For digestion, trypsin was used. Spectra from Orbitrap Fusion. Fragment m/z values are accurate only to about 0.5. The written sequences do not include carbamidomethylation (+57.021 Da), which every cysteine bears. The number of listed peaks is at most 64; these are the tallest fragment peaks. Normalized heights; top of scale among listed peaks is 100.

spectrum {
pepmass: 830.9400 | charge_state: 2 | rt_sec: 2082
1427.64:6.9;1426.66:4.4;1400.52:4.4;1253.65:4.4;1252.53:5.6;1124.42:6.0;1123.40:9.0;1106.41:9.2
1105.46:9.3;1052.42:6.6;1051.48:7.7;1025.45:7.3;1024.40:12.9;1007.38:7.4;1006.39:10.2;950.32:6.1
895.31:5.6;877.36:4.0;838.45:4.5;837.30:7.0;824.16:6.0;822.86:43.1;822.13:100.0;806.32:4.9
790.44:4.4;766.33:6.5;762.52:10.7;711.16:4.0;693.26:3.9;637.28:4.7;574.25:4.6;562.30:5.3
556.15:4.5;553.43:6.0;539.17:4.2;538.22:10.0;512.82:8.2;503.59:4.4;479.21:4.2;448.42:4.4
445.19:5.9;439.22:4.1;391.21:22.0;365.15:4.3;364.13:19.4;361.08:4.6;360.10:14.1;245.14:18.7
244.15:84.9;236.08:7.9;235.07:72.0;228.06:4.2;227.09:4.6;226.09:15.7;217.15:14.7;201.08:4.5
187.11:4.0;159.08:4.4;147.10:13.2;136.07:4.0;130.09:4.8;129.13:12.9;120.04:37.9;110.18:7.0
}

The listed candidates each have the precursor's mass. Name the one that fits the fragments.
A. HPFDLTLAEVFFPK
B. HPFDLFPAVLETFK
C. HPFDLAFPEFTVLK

Answer: A (HPFDLTLAEVFFPK).

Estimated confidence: 99%
Peak labels:
147.10	y1
244.15	y2
391.21	y3
538.22	y4
637.28	y5
766.33	y6
837.30	y7
1051.48	y9
1426.66	y12
762.52	y13^2
235.07	b2
711.16	b6
895.31	b8
1024.40	b9
512.82	b9^2
1123.40	b10
129.13	y1-H2O
226.09	y2-H2O
217.15	b2-H2O
364.13	b3-H2O
479.21	b4-H2O
693.26	b6-H2O
806.32	b7-H2O
877.36	b8-H2O
1006.39	b9-H2O
1105.46	b10-H2O
1252.53	b11-H2O
822.13	prec-H2O^2
822.86	prec-NH3^2
120.04	imm. F
539.17	y4 13C
838.45	y7 13C
1007.38	b9-H2O 13C
1025.45	b9 13C
1052.42	y9 13C
1124.42	b10 13C
1253.65	b11-H2O 13C